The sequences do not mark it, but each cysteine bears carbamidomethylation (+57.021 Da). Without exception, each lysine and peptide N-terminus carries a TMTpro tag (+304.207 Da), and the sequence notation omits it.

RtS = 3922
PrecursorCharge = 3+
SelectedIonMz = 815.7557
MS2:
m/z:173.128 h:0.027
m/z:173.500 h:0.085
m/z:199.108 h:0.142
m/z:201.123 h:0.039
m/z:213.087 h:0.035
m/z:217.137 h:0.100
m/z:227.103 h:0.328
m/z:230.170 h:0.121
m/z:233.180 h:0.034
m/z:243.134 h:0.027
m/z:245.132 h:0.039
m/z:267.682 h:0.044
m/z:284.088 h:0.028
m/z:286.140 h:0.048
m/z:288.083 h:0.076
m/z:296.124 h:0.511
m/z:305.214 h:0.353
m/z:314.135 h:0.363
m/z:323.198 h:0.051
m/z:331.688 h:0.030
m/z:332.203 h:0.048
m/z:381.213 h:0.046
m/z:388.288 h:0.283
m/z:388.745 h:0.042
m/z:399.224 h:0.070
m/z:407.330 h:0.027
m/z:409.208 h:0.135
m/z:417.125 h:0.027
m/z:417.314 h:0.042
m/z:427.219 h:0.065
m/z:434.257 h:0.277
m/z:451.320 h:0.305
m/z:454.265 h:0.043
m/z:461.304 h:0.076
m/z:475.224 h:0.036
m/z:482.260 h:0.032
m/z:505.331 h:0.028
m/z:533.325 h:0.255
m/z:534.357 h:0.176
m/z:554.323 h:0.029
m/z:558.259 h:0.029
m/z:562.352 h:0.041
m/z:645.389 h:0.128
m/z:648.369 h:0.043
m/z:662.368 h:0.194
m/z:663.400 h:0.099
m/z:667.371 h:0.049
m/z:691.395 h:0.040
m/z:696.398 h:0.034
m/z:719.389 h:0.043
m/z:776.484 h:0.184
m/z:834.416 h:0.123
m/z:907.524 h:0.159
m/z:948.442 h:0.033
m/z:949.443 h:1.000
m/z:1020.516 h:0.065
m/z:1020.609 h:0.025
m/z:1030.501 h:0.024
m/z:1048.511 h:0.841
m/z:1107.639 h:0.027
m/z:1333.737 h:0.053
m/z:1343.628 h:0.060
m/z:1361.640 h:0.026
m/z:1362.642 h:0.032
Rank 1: EVEGDDVPESIM[Oxidation]LEMK
ID confidence: 0.65
Close rivals: EVEGDDVPESIMLEM[Oxidation]K, 0.25
Too few site-determining ions to place the modification firmly.
Source protein: Heterogeneous nuclear ribonucleoprotein U-like protein 2 (Hnrnpul2, A6HZV0) | Position in protein: 589-604 | Species: Rattus norvegicus | Precursor neutral mass: 2444.245 Da
Ions assigned for the leading candidate:
b6 949.443
b7 1048.511
internal PES-H2O 296.124
internal PES 314.135
tag ion 305.214
internal PE 227.103
y1 451.320
b1 434.257
b2 533.325
b3 662.368
y5-CH4SO 907.524
internal PE-CO 199.108
b5 834.416
internal GDD 288.083
a7 1020.516
internal PESI 427.219
b10-H2O 1343.628
y9-CH4SO 1333.737
internal VEG 286.140
b4 719.389
a4 691.395
internal SI 201.123
y14-NH3++ 948.442
b10 iso1 1362.642
a2 505.331
internal EGDD 417.125
internal SI-CO 173.128
internal LE 243.134
y7-CH4SO 1107.639
b10 1361.640
y6-CH4SO 1020.609
b7-H2O 1030.501

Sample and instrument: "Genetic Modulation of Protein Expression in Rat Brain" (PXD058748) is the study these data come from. The specimen is from Rattus norvegicus. Conditions of this sample: material: whole brain. Protease used: trypsin. Instrument: Orbitrap Fusion; fragmentation: HCD.